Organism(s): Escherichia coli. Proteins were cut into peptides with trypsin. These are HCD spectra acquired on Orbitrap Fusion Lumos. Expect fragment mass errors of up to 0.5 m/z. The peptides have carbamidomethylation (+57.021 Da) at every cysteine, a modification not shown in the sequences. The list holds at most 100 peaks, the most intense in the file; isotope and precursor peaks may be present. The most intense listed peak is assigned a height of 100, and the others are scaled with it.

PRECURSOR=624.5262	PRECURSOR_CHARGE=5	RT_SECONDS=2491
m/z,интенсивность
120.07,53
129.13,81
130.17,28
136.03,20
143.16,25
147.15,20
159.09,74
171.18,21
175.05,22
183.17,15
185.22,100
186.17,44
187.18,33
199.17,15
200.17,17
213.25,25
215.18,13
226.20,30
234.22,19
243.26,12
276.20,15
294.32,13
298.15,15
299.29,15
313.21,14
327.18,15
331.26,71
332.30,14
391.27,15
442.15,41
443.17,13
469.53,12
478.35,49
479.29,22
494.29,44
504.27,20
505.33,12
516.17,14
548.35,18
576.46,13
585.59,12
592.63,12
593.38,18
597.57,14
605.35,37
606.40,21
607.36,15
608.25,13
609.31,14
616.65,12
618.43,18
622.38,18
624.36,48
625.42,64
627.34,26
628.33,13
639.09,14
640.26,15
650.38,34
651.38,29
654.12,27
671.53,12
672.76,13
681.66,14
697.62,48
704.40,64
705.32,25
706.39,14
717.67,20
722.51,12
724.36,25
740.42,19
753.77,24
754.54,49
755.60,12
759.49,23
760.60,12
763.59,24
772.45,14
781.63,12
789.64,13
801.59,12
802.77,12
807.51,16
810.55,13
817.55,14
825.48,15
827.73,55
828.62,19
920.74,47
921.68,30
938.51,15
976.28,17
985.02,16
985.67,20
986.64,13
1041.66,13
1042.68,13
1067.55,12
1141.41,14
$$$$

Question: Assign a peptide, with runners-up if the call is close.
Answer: VLGKPQTDPTLEWFLSHCHIHKYPSK (99%)

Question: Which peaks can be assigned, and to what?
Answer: [(185.22, "a2"), (129.13, "y1-H2O"), (159.09, "immonium W"), (331.26, "y3"), (704.40, "b18+++"), (827.73, "y13++"), (120.07, "immonium F"), (478.35, "b5-NH3"), (697.62, "y11++"), (920.74, "y14++"), (494.29, "y4"), (605.35, "b6-H2O or y5-NH3"), (724.36, "b7"), (213.25, "b2"), (759.49, "y6"), (479.29, "b5-NH3 isotope"), (136.03, "immonium Y"), (147.15, "y1"), (234.22, "y2"), (622.38, "y5"), (985.02, "y15++"), (313.21, "y3-H2O"), (1041.66, "y16++"), (760.60, "y6 isotope")]